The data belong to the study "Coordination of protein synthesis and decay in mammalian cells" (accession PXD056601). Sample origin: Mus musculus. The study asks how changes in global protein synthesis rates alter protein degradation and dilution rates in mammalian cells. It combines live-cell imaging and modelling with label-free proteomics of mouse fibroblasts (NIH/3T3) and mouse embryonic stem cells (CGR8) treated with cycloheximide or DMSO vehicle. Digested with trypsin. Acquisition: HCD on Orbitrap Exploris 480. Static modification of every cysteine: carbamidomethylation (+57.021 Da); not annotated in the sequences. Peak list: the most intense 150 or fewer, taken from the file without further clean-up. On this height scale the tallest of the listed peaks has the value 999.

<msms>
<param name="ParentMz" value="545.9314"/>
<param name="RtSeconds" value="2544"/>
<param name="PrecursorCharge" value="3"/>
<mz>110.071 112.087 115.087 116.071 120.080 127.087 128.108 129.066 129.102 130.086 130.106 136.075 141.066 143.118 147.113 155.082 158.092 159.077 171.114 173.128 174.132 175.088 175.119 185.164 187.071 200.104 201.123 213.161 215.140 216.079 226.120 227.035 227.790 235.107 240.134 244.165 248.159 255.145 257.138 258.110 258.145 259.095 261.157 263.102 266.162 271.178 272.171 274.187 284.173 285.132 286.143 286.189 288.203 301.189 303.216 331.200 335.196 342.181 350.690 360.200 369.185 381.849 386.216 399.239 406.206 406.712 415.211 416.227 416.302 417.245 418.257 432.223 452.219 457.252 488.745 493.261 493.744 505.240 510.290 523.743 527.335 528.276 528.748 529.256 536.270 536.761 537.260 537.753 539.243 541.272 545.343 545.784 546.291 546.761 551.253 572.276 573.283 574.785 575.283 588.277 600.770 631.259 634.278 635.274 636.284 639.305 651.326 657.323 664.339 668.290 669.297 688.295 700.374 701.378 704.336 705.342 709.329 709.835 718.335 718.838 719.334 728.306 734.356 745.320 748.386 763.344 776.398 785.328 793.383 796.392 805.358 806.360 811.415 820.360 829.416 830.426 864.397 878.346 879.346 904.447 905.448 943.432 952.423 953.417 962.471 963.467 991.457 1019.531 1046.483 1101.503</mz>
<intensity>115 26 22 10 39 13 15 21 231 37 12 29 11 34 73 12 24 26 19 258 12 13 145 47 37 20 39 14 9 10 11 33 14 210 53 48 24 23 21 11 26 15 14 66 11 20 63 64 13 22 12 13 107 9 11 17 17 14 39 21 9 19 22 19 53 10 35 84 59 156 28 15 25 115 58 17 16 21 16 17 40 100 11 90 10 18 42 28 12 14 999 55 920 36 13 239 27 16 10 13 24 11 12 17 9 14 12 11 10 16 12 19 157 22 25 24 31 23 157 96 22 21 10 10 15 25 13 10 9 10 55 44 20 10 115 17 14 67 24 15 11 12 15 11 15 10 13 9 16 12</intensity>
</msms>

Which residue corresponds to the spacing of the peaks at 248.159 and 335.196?
The spacing of 87.037 matches serine (S), whose residue mass is 87.032.

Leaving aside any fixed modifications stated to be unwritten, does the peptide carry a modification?
No, none to report.

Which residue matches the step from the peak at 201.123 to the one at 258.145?
The interval measures 57.022 and matches glycine (G), residue mass 57.021.

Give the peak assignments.
147.113: y1 +K | 248.159: y2 +T | 335.196: y3 +S | 493.261: y5 +GT | 748.386: y8 +GPT | 1019.531: y10 +RD | 574.785: y11^2 +E | 639.305: y12^2 +E | 718.335: y14^2 +GT | 201.123: b2 +SI | 258.145: b3 +G | 572.276: b11^2 | 600.770: b12^2 +G | 129.102: y1-H2O | 130.086: y1-NH3 | 116.071: y2-NH3^2 | 709.329: y14-H2O^2 | 240.134: b3-H2O | 173.128: a2 | 112.087: immonium R-NH3 | 130.106: y1-H2O+i | 174.132: a2+i | 575.283: y11^2+i | 709.835: y14-H2O^2+i | 718.838: y14^2+i | 719.334: y14^2+2i

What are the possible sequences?
* SIGTEERDGPTGTSTK | confident
Probable co-eluting peptide: DFEKDANPR [z=2] - 175.119: y1 | 263.102: b2 | 272.171: y2 | 386.216: y3 | 457.252: y4 | 700.374: y6 | 829.416: y7